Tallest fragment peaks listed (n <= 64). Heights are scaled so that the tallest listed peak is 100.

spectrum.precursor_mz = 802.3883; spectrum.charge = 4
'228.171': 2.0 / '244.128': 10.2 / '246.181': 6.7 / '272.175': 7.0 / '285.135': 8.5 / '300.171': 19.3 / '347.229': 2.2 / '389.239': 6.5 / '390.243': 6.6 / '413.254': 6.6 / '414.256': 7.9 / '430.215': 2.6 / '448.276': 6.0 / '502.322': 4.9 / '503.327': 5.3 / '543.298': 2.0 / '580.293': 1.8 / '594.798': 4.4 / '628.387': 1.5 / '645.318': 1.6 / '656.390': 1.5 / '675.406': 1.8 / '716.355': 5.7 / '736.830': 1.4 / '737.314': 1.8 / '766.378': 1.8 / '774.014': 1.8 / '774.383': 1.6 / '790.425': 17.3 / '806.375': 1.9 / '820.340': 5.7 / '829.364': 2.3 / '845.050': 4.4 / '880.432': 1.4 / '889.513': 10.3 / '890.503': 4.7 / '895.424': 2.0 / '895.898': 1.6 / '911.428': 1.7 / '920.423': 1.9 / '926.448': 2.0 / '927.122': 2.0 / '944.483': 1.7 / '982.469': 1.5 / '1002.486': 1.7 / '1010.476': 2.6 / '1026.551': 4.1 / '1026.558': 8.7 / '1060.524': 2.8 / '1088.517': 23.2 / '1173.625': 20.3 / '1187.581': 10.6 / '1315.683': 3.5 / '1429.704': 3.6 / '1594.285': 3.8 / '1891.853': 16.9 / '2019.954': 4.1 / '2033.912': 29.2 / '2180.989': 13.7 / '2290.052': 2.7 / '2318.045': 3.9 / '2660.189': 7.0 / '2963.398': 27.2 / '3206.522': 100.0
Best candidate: GK(+58.01)WERPFEVKDTEEEDFHVDQVTTVK [55%]; else (+58.01)-GKWERPFEVKDTEEEDFHVDQVTTVK [15%]; else none of these [30%]
Observed mass: 3205.524 Da
Matched peaks for the first candidate: 228.171 y2-18; 244.128 b2; 246.181 y2; 285.135 int(FH); 347.229 y3; 430.215 b3; 448.276 y4; 675.406 y6; 766.378 b12^2; 790.425 y7; 806.375 b19^3; 895.424 b14^2; 920.423 b22^3; 926.448 y23^3; 1010.476 y17^2; 1026.558 y9; 1060.524 a8; 1088.517 b8; 1173.625 y10; 1187.581 b9; 1315.683 b10; 1891.853 y16; 2019.954 y17; 2033.912 b16; 2180.989 b17; 2290.052 a18; 2318.045 b18; 2660.189 b21; 2963.398 y24; 3206.522 p

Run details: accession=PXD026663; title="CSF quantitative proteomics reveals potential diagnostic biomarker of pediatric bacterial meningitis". In terms of species, the sample is from Homo sapiens. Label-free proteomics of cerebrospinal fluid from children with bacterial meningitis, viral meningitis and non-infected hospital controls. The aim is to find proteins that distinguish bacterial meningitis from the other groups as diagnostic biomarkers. Conditions of this sample: material: cerebrospinal fluid. Protease used: trypsin. Spectrometer: Q Exactive. Fragments with a clear isotope pattern were recalculated as singly charged ions.